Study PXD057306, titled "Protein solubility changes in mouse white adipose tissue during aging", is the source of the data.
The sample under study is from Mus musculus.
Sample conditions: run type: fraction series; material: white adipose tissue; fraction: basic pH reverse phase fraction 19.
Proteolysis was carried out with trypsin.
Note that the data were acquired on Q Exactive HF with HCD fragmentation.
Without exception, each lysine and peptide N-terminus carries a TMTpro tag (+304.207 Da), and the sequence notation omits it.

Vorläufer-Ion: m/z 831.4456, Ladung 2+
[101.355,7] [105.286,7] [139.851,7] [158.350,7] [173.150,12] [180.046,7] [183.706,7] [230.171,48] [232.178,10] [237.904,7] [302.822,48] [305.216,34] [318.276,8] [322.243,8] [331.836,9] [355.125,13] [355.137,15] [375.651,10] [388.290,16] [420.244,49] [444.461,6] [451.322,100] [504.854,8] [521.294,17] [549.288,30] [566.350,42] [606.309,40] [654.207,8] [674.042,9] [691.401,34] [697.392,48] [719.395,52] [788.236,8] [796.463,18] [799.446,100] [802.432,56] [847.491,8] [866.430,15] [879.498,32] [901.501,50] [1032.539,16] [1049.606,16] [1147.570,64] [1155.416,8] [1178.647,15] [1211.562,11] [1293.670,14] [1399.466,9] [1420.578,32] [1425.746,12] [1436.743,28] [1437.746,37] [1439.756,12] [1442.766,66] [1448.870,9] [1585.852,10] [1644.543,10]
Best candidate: DEGLM[+15.9949]VMDK
Estimated confidence: high
Error: +6.3 ppm; Matched intensity: 61%; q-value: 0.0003; Species: Mus musculus; Residues whose order the peaks leave open: none
Fragment matches:
[101.355,7] [?] [105.286,7] [?] [139.851,7] [?] [158.350,7] [?] [173.150,12] [?] [180.046,7] [?] [183.706,7] [?] [230.171,48] [?] [232.178,10] [?] [237.904,7] [?] [302.822,48] [?] [305.216,34] [cleaved tag] [318.276,8] [?] [322.243,8] [?] [331.836,9] [?] [355.125,13] [?] [355.137,15] [?] [375.651,10] [?] [388.290,16] [?] [420.244,49] [b1] [444.461,6] [?] [451.322,100] [y1] [504.854,8] [?] [521.294,17] [a2] [549.288,30] [b2] [566.350,42] [y2] [606.309,40] [b3] [654.207,8] [?] [674.042,9] [?] [691.401,34] [a4] [697.392,48] [y3] [719.395,52] [b4] [788.236,8] [?] [796.463,18] [y4] [799.446,100] [parent-CH4SO++] [802.432,56] [b5-CH4SO] [847.491,8] [?] [866.430,15] [b5] [879.498,32] [y5-CH4SO] [901.501,50] [b6-CH4SO] [1032.539,16] [b7-CH4SO] [1049.606,16] [y7-CH4SO] [1147.570,64] [b8-CH4SO] [1155.416,8] [?] [1178.647,15] [y8-CH4SO] [1211.562,11] [b8] [1293.670,14] [?] [1399.466,9] [?] [1420.578,32] [?] [1425.746,12] [?] [1436.743,28] [?] [1437.746,37] [?] [1439.756,12] [?] [1442.766,66] [?] [1448.870,9] [?] [1585.852,10] [?] [1644.543,10] [?]